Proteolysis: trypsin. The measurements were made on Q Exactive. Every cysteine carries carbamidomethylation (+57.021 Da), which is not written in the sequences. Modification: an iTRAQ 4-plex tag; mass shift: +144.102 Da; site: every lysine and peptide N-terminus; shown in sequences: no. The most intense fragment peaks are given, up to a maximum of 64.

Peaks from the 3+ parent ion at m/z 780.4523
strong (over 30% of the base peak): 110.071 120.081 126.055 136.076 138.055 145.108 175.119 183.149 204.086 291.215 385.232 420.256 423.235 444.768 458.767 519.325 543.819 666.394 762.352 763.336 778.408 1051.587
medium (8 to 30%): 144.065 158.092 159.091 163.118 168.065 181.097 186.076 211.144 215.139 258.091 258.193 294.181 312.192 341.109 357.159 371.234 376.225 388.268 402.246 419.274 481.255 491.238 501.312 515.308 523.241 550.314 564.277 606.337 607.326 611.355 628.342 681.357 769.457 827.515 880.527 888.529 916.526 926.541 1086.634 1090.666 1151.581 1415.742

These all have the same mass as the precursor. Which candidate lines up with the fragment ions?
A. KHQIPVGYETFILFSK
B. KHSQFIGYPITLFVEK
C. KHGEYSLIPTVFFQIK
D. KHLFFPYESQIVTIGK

Option B. Matched b and y ions by option: 1 for A, 13 for B, 1 for C and 2 for D.

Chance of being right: 99%
Peak identities: imm H (110.071), imm F (120.081), imm Y (136.076), whole tag (145.108), y1 (291.215), PIT-H2O internal (294.181), PIT internal (312.192), b4-H2O^2 (376.225), b4^2 (385.232), y2-H2O (402.246), y2 (420.256), b5^2 (458.767), y3-H2O (501.312), b6^2 (515.308), y3 (519.325), b7^2 (543.819), y4 (666.394), b4 (769.457), y6 (880.527), a5 (888.529), b5 (916.526), b7 (1086.634), y8 (1090.666)